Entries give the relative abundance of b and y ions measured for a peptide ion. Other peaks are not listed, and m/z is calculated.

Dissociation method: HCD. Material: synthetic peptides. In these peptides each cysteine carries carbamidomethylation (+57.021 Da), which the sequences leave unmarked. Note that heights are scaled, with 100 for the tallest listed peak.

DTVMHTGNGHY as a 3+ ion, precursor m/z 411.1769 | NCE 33
[
- 916.373 7 y8
- 785.333 37 y7
- 648.274 100 y6
- 547.226 44 y5
- 508.224 11 y9^2+
- 458.690 27 y8^2+
- 393.170 84 y7^2+
- 376.162 19 y3
- 319.140 51 y2
- 217.082 45 b2
- 182.081 57 y1
]

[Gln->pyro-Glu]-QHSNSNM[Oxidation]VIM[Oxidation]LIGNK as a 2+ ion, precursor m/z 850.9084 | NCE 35
[
- 1157.471 10 b10
- 1010.436 13 b9
- 903.533 6 y8
- 897.352 24 b8
- 804.465 11 y7
- 798.284 32 b7
- 691.381 17 y6
- 651.248 26 b6
- 544.345 20 y5
- 537.205 16 b5
- 505.722 3 b9^2+
- 450.173 26 b4
- 449.180 5 b8^2+
- 431.261 33 y4
- 399.645 7 b7^2+
- 336.130 50 b3
- 318.177 93 y3
- 261.156 24 y2
- 249.098 100 b2
- 147.113 30 y1
]

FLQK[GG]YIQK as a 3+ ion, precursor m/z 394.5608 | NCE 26
[
- 921.515 7 y6
- 793.457 31 y5
- 631.356 10 b4
- 551.319 100 y4
- 517.803 24 y7^2+
- 397.232 11 y5^2+
- 389.218 20 b3
- 388.255 84 y3
- 316.182 2 b4^2+
- 275.171 64 y2
- 261.160 64 b2
- 194.631 3 y3^2+
- 147.113 71 y1
]

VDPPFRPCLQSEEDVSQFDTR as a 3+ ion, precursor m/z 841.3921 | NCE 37
[
- 1440.624 2 y12
- 1312.565 10 y11
- 1225.533 6 y10
- 1154.537 16 y19^2+
- 1106.010 33 y18^2+
- 1096.491 14 y9
- 1057.484 5 y17^2+
- 983.950 1 y16^2+
- 969.461 5 b8
- 967.448 19 y8
- 852.421 27 y7
- 753.353 43 y6
- 720.815 2 y12^2+
- 666.321 10 y5
- 538.262 9 y4
- 391.194 5 y3
- 312.155 2 b3
- 276.167 100 y2
- 215.103 11 b2
- 175.119 10 y1
]

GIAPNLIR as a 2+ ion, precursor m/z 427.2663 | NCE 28
[
- 683.420 67 y6
- 612.383 100 y5
- 515.330 21 y4
- 401.287 7 y3
- 342.214 25 y6^2+
- 306.695 91 y5^2+
- 288.203 4 y2
- 242.150 12 b3
- 175.119 6 y1
- 171.113 54 b2
]

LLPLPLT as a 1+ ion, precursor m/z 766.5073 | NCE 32
[
- 653.423 2 y6
- 540.339 25 y5
- 534.365 2 b5
- 443.286 4 y4
- 437.312 4 b4
- 330.202 100 y3
- 324.228 26 b3
- 233.150 4 y2
- 227.175 13 b2
]

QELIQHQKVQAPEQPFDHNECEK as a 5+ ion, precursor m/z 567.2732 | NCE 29
[
- 1175.479 9 y9
- 1078.426 4 y8
- 931.357 10 y7
- 877.453 4 b7
- 864.868 2 y14^2+
- 816.331 10 y6
- 800.838 3 y13^2+
- 783.694 2 y19^3+
- 765.320 26 y12^2+
- 749.394 3 b6
- 741.008 6 y18^3+
- 716.794 4 y11^2+
- 695.322 3 y17^3+
- 679.272 10 y5
- 652.635 3 y16^3+
- 652.272 3 y10^2+
- 588.243 100 y9^2+
- 565.229 4 y4
- 510.549 20 y12^3+
- 484.277 2 b4
- 466.182 6 y7^2+
- 436.186 5 y3
- 408.669 8 y6^2+
- 392.498 14 y9^3+
- 371.193 3 b3
- 276.155 3 y2
- 258.108 4 b2
- 147.113 10 y1
]

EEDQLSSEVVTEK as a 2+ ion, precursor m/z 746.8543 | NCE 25
[
- 1234.616 14 y11
- 1119.589 5 y10
- 991.531 38 y9
- 878.447 100 y8
- 791.415 33 y7
- 704.383 10 y6
- 615.262 14 b5
- 575.340 10 y5
- 502.178 5 b4
- 476.271 14 y4
- 377.203 33 y3
- 276.155 5 y2
- 259.092 10 b2
- 147.113 10 y1
]

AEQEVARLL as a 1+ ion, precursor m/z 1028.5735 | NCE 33
[
- 897.479 26 b8
- 828.494 100 y7
- 784.395 86 b7
- 700.435 10 y6
- 628.294 18 b6
- 571.393 44 y5
- 557.257 49 b5
- 472.324 15 y4
- 458.188 90 b4
- 401.287 11 y3
- 329.146 42 b3
- 245.186 4 y2
- 201.087 15 b2
]

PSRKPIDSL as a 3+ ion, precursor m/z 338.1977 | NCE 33
[
- 794.452 7 b7
- 679.425 53 b6
- 566.341 18 b5
- 469.288 90 b4
- 458.267 2 y8^2+
- 441.246 19 b8^2+
- 397.730 22 b7^2+
- 341.193 57 b3
- 340.216 74 b6^2+
- 283.674 35 b5^2+
- 235.148 18 b4^2+
- 219.134 18 y2
- 185.092 11 b2
- 132.102 100 y1
]

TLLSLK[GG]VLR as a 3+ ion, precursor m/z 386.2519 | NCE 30
[
- 942.609 3 y7
- 829.525 80 y6
- 742.493 44 y5
- 629.409 71 y4
- 528.339 2 b5
- 471.808 10 y7^2+
- 415.266 16 y6^2+
- 387.271 100 y3
- 371.750 27 y5^2+
- 328.223 7 b3
- 315.208 9 y4^2+
- 288.203 48 y2
- 215.139 63 b2
- 175.119 39 y1
]

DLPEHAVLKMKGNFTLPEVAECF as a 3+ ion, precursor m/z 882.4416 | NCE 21
[
- 1240.619 5 b22^2+
- 1209.103 5 y21^2+
- 1160.604 75 b21^2+
- 1096.083 40 b20^2+
- 1060.564 40 b19^2+
- 1011.030 20 b18^2+
- 897.982 100 b16^2+
- 851.360 50 y7
- 841.440 10 b15^2+
- 625.265 5 y5
- 526.197 15 y4
- 455.159 20 y3
- 326.117 100 y2
- 166.086 10 y1
]